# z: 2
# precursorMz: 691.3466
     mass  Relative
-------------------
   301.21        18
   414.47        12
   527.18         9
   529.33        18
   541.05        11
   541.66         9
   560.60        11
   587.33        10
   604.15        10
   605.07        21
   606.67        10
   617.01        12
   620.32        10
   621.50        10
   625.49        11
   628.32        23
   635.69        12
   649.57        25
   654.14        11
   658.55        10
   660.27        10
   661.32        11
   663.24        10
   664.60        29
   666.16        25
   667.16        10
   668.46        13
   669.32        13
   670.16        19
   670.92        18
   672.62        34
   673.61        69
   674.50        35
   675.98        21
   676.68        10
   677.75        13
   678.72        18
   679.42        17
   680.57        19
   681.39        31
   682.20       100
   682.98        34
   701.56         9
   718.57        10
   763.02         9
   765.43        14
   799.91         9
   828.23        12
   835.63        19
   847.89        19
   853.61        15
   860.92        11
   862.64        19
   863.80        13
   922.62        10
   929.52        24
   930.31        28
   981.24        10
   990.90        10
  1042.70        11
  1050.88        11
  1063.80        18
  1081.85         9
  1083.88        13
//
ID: ETTSTSFVDLPGK
ID confidence: confident, 99%
Modifications: none; Molecular formula: C60H96N14O23; Precursor mass error: +1.0 ppm; Share of listed intensity explained: 19%; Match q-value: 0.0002
Matched peaks:
682.20	precursor-H2O++
628.32	y6
862.64	y8
529.33	y5
301.21	y3
853.61	b8
863.80	y8 iso1
414.47	y4

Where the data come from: Biological source: Selaginella moellendorffii. Experimental condition: run type: fraction series; material: green tissue; extract: native protein extract, size exclusion chromatography; fraction: SEC fraction 03. Proteins were proteolysed with trypsin. Mass spectrometer used: Orbitrap Fusion Lumos. Fragments were measured at unit resolution, so match them within 0.5 m/z.